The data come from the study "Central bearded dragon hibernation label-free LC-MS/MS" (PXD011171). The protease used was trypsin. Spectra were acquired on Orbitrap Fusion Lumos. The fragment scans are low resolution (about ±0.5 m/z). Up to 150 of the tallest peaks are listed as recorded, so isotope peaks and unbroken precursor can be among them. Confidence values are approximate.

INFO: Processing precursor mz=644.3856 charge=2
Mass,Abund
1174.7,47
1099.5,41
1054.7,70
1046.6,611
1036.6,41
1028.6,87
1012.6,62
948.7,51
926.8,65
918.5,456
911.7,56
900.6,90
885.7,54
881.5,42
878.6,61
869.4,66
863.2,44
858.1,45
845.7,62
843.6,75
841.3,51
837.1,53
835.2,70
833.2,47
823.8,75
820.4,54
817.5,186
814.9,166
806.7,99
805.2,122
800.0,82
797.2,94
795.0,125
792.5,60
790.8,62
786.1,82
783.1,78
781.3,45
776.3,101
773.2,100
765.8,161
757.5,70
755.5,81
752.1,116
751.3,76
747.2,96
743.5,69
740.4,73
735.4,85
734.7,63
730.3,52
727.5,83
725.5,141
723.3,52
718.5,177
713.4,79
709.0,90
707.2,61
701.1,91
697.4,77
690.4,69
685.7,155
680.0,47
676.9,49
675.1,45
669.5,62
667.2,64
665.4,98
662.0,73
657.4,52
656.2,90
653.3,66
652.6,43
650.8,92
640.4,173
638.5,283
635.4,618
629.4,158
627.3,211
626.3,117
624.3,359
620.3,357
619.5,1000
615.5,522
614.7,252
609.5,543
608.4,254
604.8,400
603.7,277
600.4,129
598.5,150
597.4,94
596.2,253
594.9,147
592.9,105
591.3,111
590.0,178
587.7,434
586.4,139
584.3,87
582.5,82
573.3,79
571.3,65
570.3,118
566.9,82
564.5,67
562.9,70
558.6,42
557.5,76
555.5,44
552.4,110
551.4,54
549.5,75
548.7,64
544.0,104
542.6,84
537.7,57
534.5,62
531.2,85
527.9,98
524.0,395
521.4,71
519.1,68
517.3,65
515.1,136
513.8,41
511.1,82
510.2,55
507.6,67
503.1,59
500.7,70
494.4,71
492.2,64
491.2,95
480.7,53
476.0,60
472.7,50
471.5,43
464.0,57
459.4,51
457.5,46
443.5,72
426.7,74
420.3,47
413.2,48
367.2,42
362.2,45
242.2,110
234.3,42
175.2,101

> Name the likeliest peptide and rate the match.
IKKTVQVEQSK
ID confidence: 0.99

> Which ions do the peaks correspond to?
234.3 = y2, 242.2 = b2, 362.2 = y3, 471.5 = b4, 491.2 = y4, 524.0 = y9²⁺, 552.4 = b5-H2O, 570.3 = b5, 573.3 = y5-NH3, 587.7 = y10²⁺, 635.4 = precursor-H2O²⁺, 718.5 = y6, 817.5 = y7, 918.5 = y8, 1028.6 = y9-H2O, 1036.6 = b9-H2O, 1046.6 = y9, 1054.7 = b9, 1174.7 = y10

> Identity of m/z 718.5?
For m/z 718.5, the assignment is y6: the last 6 residues (QVEQSK), charge 1+.

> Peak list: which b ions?
b2, b4, b5 and b9.

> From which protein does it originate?
Septin (SEPTIN7, A0ABM5GQE5), residues 34 to 44.